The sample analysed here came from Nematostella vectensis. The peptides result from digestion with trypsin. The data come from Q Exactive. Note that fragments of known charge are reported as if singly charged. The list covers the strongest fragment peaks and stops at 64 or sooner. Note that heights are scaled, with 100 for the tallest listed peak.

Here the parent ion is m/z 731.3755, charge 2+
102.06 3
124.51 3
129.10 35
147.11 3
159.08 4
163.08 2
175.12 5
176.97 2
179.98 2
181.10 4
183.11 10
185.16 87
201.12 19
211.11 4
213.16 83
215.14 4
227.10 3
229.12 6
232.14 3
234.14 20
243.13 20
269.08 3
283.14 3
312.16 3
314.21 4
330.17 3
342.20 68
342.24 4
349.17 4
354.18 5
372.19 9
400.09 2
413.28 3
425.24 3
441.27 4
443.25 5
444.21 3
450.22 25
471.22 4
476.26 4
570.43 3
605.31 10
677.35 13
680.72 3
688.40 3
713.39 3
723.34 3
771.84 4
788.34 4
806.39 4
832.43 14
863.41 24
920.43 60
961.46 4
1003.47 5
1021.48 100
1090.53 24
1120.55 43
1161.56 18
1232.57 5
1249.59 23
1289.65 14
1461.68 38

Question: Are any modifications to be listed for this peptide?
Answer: Nope.

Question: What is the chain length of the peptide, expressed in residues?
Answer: The peptide has 14 residues.

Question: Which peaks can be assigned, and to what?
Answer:
1021.48  y10
185.16  a2
213.16  b2
342.20  b3
920.43  y9
1120.55  y11
129.10  y1-H2O
450.22  y4
863.41  y8
1249.59  y12
243.13  int(LE)
234.14  y2
201.12  int(VT)
677.35  y6
183.11  int(VT-H2O)
229.12  int(EV)
1003.47  y10-H2O
443.25  int(LEVT)
1232.57  y12-NH3
215.14  int(IT)
314.21  a3
211.11  int(EV-H2O)
349.17  y3
806.39  y7
441.27  b4
159.08  int(TG)
312.16  int(EVT-H2O)
330.17  int(EVT)
102.06  Imm-E
413.28  a4
444.21  int(NITD)
147.11  y1

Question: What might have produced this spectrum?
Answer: VLEVTGGENITDSK, 99%

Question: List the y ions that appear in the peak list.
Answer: y1, y2, y3, y4, y6, y7, y8, y9, y10, y11 and y12.